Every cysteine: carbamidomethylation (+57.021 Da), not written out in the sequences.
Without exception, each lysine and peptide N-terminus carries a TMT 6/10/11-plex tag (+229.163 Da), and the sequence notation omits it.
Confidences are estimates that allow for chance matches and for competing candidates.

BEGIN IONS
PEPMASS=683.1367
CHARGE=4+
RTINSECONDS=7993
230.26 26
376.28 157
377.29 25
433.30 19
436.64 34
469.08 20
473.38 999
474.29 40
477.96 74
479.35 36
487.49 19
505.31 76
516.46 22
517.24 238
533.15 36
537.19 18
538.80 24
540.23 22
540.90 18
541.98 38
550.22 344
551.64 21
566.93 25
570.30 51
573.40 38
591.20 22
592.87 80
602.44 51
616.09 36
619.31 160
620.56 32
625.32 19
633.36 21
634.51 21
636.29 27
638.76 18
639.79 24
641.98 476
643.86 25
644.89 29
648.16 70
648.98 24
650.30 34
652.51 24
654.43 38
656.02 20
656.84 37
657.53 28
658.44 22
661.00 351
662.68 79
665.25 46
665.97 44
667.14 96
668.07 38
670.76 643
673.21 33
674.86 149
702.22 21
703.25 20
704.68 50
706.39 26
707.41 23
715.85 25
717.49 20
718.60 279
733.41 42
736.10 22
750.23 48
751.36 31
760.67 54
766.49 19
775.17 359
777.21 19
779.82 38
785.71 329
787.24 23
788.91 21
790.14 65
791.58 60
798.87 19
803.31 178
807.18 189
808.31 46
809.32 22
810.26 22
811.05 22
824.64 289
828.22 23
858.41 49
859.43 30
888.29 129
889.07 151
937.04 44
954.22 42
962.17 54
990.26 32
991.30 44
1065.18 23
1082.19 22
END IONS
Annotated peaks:
- 775.17: b10^2+
- 824.64: b11^2+
- 718.60: b9^2+
- 807.18: y5
- 619.31: y3
- 376.28: y1
- 888.29: b12^2+
- 505.31: y2
- 808.31: y5 13C
- 377.29: y1 13C
Top hit: KVTQSAYAQIVQFGMNEK 0.99
Calculated mass: 2728.5191 Da | Error: -0.5 ppm | Explained intensity: 21% | Bond coverage: 8 of 17 | Protein: Mitochondrial inner membrane m-AAA protease component AFG3L2 (AFG3L2, Q9Y4W6) | Organism: Homo sapiens

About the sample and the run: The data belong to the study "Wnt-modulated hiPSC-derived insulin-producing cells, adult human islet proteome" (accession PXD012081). The specimen is from Homo sapiens. Sample details: run type: fraction series; material: hiPSC-derived pancreatic endocrine cells and adult pancreatic islets (mixed in TMT pool); extract: basic pH reversed-phase peptide fraction. The proteins had been digested by trypsin. Spectra were acquired by CID fragmentation; the instrument was Orbitrap Fusion. Fragment tolerance: 0.5 m/z.